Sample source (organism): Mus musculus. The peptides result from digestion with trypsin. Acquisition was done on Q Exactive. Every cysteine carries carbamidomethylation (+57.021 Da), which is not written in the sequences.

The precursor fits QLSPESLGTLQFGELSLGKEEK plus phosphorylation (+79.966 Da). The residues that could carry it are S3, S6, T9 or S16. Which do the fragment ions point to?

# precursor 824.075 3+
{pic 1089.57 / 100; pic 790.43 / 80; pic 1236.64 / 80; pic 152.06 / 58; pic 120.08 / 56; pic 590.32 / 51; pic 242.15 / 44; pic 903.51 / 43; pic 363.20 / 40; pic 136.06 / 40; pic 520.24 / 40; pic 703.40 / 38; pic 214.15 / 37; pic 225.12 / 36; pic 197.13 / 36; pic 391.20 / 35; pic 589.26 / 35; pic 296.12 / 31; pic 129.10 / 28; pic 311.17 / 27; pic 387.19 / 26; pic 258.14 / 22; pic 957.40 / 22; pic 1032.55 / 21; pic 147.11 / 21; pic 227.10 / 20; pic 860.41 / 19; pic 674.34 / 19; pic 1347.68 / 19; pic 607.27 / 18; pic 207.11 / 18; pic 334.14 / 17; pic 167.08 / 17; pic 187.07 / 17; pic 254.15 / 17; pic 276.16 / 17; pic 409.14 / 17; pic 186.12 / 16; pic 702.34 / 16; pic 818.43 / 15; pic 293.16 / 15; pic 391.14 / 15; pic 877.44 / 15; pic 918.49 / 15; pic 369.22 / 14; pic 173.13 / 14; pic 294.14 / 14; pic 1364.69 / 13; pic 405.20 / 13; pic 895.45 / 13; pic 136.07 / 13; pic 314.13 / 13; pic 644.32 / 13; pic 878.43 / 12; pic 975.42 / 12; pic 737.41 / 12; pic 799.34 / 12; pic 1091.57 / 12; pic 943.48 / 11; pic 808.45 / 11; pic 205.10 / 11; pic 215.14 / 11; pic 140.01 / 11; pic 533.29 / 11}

Agreement with b(3) at 409.14 and y(17)++ at 918.49 is found for S3 but not for S6. Placement on S3 fits b(3) at 409.14, y(15)++ at 818.43 and y(17)++ at 918.49; placement on T9 does not. The modification must be on S3, not on S16, to fit y(7) at 790.43, y(10) at 1089.57 and y(11) at 1236.64. It sits on S3: QLS(+79.97)PESLGTLQFGELSLGKEEK.

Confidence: 99%
Fragment matches:
immonium F	120.08
y(1)-H2O	129.10
y(1)	147.11
GK internal	186.12
GE internal	187.07
TL-H2O internal	197.13
FG internal	205.10
a(2)	214.15
TL internal	215.14
b(2)-NH3	225.12
PE internal	227.10
b(2)	242.15
y(2)-H2O	258.14
y(2)	276.16
PES-H2O internal	296.12
b(3)-H3PO4	311.17
PES internal	314.13
FGE internal	334.14
y(3)-H2O	387.19
b(3)-H2O	391.14
y(3)	405.20
b(3)	409.14
y(4)	533.29
y(5)	590.32
y(12)-NH3++	674.34
y(6)	703.40
y(7)	790.43
y(15)++	818.43
b(9)-H3PO4	895.45
y(8)	903.51
y(17)++	918.49
b(9)-H2O	975.42
y(9)	1032.55
y(10)	1089.57
y(11)	1236.64
y(12)-NH3	1347.68
y(12)	1364.69